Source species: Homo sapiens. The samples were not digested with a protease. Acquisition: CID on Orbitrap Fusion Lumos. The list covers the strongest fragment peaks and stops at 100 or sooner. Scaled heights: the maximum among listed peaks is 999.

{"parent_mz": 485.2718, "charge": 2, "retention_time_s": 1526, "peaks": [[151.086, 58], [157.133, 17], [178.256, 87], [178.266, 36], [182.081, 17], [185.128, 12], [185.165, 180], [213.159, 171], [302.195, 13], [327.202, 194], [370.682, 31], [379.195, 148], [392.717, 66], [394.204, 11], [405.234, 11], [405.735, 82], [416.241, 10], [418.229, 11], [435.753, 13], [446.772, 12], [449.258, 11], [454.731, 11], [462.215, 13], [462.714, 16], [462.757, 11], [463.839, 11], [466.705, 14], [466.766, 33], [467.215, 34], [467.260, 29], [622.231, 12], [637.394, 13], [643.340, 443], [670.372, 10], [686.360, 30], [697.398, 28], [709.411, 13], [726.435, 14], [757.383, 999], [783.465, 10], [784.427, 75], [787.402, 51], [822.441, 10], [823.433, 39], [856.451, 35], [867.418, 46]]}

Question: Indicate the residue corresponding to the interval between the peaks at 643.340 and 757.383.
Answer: Observed 114.043, residue mass 114.043, matched to asparagine (N).

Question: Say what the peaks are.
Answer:
418.229	y4
643.340	y6 +PQ
757.383	y7 +N
379.195	y7 2+
856.451	y8 +V
213.159	b2 +IV
327.202	b3 +N
823.433	b8
370.682	y7-NH3 2+
185.165	a2

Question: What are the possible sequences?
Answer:
* IVNPQAAEK (confident)

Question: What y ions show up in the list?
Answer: y4, y6, y7 and y8.

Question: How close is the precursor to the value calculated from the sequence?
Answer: Theoretical m/z = 485.2718, thus error = 0.0 ppm.

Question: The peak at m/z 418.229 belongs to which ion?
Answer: The ion at m/z 418.229 is y4, corresponding to the last 4 residues (AAEK), charge 1+.

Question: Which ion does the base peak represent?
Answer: m/z 757.383 is due to y7, that is, the last 7 residues (NPQAAEK), charge 1+.